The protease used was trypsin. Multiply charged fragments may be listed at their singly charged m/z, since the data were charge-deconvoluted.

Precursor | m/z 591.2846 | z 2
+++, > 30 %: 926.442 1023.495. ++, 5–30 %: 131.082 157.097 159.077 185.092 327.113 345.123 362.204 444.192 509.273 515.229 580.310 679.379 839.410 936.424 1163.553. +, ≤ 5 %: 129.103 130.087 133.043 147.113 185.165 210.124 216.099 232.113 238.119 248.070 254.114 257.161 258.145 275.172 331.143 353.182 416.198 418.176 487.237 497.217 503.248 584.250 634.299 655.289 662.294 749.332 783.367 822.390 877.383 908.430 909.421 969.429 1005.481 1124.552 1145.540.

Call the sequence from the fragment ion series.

The precursor at m/z 591.2846 with charge 2+ has a neutral mass of 1180.555 Da.

y series | from C-terminus | start H2O + H+ (19.018):
y1 147.113: +128.095 = K
y2 275.172: +128.059 = Q
y3 362.204: +87.032 = S
y4 509.273: +147.069 = F
y5 580.310: +71.037 = A
y6 679.379: +99.069 = V
y7 839.410: +160.031 = C(+57.02)
y8 926.442: +87.032 = S
y9 1023.495: +97.053 = P
y10 1124.552: +101.057 = T
Mass difference, last y ion to MH+: 57.01 = G

With a calculated mass of 1180.555 Da, GTPSC(+57.02)VAFSQK is the matched peptide.

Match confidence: 99%
Peak labels: y1-H2O = 129.103; y1-NH3 = 130.087; a2 = 131.082; imm C(cam) = 133.043; y1 = 147.113; internal PS-CO = 157.097; b2 = 159.077; internal PS = 185.092; internal SQ = 216.099; b3-H2O = 238.119; internal SC(+57.02) = 248.070; y2-H2O = 257.161; y2-NH3 = 258.145; y2 = 275.172; internal PSC(+57.02)-H2O = 327.113; internal C(+57.02)VA = 331.143; internal PSC(+57.02) = 345.123; y3 = 362.204; internal SC(+57.02)VA = 418.176; internal PSC(+57.02)V = 444.192; y9-H2O(2+) = 503.248; y4 = 509.273; internal PSC(+57.02)VA = 515.229; y5 = 580.310; b6-H2O = 584.250; b7-H2O = 655.289; internal PSC(+57.02)VAF = 662.294; y6 = 679.379; y7-NH3 = 822.390; y7 = 839.410; y8-H2O = 908.430; y8-NH3 = 909.421; y8 = 926.442; y9-H2O = 1005.481; y9 = 1023.495; y10 = 1124.552